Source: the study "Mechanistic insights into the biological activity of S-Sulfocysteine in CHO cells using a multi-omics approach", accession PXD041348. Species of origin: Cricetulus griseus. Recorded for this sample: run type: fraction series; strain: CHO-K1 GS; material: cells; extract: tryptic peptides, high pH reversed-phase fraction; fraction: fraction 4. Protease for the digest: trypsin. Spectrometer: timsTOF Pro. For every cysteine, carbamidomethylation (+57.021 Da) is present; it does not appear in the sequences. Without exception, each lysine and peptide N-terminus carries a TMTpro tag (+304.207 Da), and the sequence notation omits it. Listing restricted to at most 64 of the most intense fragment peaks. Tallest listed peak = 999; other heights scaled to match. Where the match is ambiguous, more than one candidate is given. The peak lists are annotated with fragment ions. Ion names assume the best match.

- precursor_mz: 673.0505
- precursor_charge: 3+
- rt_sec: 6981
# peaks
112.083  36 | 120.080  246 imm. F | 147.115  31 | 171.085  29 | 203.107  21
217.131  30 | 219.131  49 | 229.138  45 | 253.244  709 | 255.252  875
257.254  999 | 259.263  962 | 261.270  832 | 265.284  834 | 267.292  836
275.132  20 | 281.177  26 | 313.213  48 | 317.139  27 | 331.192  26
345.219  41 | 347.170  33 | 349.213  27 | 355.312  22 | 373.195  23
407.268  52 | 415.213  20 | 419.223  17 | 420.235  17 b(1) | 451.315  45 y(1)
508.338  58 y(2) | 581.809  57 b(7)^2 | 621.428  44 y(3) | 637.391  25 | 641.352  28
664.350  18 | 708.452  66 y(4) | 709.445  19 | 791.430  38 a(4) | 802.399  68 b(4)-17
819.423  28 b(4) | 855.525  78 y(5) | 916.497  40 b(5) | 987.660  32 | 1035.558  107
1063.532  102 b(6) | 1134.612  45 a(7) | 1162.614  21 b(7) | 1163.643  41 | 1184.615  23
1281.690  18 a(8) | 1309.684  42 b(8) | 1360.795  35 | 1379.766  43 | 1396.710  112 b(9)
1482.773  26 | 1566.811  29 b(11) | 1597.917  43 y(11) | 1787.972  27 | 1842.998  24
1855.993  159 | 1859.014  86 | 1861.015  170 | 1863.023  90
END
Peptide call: DRNEPFVFSLGK 90%
Modifications: only the fixed ones
Mass error: +0.4 ppm
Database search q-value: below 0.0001
Neutral mass: 2016.130 Da